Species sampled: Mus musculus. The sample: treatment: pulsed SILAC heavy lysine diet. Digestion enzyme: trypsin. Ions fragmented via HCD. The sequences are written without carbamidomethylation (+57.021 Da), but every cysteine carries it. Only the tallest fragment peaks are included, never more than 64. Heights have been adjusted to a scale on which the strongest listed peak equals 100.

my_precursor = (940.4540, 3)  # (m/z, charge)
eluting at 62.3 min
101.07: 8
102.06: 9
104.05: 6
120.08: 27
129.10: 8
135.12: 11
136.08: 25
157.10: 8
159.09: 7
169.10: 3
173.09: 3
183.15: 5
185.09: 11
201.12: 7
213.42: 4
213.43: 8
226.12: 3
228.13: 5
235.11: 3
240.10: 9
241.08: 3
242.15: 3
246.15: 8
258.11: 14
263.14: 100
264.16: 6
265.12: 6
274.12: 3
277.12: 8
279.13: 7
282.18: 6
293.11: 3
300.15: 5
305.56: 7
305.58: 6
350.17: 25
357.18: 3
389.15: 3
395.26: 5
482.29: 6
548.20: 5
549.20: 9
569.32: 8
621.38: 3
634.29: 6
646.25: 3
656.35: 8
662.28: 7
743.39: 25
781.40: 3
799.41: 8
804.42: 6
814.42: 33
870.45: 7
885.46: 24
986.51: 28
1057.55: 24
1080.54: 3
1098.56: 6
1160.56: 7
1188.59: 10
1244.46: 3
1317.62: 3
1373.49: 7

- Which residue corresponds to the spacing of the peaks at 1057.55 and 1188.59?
  Taking the difference yields 131.04, in agreement with methionine (M), residue mass 131.04.

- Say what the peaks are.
  282.18 y2+ +EK(+6)
395.26 y3+ +L
482.29 y4+ +S
569.32 y5+ +S
656.35 y6+ +S
743.39 y7+ +S
814.42 y8+ +A
885.46 y9+ +A
986.51 y10+ +T
1057.55 y11+ +A
1188.59 y12+ +M
1317.62 y13+ +E
264.16 b2+ +EK(+6)
799.41 b6+
870.45 b7+ +A
1098.56 b9+ +LD
135.12 y1-H2O+
246.15 b2-H2O+
781.40 b6-H2O+
1080.54 b9-H2O+
102.06 a1+
173.09 int(AT)
201.12 int(SL)
240.10 int(EQ-H2O)
258.11 int(EQ)
263.14 int(YV)
274.12 int(LC)
277.12 int(FE)
300.15 int(ALD)
389.15 int(QEM)
101.07 imm. Q
104.05 imm. M
120.08 imm. F
136.08 imm. Y

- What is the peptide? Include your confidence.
  - EK(+6)LCYVALDFEQEMATAASSSSLEK(+6) [99%]

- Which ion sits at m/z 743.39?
  m/z 743.39 corresponds to y7+, i.e. the last 7 residues (SSSSLEK), charge 1+.

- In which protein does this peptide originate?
  Actin, cytoplasmic 2 (Actg1, P63260), residues 214 to 238 (not unique: other genes encoding it, 1).